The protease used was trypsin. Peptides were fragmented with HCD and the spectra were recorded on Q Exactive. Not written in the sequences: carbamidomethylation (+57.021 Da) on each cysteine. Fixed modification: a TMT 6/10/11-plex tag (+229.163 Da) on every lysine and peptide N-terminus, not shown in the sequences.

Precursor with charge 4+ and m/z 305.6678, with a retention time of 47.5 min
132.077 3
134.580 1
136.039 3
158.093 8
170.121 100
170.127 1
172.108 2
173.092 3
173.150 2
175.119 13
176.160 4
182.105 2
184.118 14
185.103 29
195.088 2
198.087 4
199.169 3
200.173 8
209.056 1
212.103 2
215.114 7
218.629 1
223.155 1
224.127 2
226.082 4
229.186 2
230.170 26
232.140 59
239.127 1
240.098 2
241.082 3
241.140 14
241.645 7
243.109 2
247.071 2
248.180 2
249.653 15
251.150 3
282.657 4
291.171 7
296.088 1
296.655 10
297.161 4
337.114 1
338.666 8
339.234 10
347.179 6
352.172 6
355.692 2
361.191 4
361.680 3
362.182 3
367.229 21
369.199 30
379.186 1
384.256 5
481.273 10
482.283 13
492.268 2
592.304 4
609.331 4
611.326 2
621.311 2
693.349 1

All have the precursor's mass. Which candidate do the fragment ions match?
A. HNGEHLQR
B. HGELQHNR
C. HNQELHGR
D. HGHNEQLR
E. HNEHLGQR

Select C (HNQELHGR). Series b and y, matched ions: 5 for A, 3 for B, 12 for C, 3 for D and 5 for E.

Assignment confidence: 99%
Peak annotations:
  158.093 y1-NH3
  175.119 y1
  184.118 b1++
  185.103 y3++
  195.088 internal HG
  215.114 y2-NH3
  223.155 internal LH-CO
  230.170 intact tag
  232.140 y2
  241.140 b2++
  241.645 y4++
  243.109 internal NQ
  251.150 internal LH
  296.655 b3-NH3++
  297.161 y5-H2O++
  339.234 a1
  352.172 y3-NH3
  361.191 y6-H2O++
  361.680 y6-NH3++
  367.229 b1
  369.199 y3
  481.273 b2
  482.283 y4
  592.304 b3-NH3
  609.331 b3
  611.326 y5